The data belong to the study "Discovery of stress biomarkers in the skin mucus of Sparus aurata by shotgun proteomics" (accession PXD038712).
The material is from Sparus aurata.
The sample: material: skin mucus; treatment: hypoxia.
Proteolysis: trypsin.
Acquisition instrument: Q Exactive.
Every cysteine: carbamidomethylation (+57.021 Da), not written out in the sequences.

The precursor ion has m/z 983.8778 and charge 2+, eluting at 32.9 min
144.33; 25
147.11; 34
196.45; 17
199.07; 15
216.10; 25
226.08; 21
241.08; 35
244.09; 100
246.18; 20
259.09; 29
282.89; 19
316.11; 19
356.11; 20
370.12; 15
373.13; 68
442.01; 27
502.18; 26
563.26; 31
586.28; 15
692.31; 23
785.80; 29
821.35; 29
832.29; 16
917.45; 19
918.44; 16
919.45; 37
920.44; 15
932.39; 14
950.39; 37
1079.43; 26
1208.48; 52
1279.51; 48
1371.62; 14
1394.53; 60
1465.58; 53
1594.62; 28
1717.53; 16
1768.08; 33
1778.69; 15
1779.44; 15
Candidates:
1) NEEEADAEEEEESDDVK | secure, 99%
Chemical formula: C76H115N19O42 | Matched intensity: 69% | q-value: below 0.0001 | From protein: peptidylprolyl isomerase (FKBP15, A0A671YV90) | Precursor neutral mass: 1965.741 Da | Residues whose order the peaks leave open: N1-E2, S13-D15
Annotation: 147.11 y_1; 216.10 a_2; 226.08 b_2-18; 241.08 int EE-18; 244.09 b_2; 246.18 y_2; 259.09 int EE; 316.11 int EAD; 356.11 b_3-17; 373.13 b_3; 502.18 b_4; 563.26 y_5; 692.31 y_6; 821.35 y_7; 932.39 y_8-18; 950.39 y_8; 1079.43 y_9; 1208.48 y_10; 1279.51 y_11; 1394.53 y_12; 1465.58 y_13; 1594.62 y_14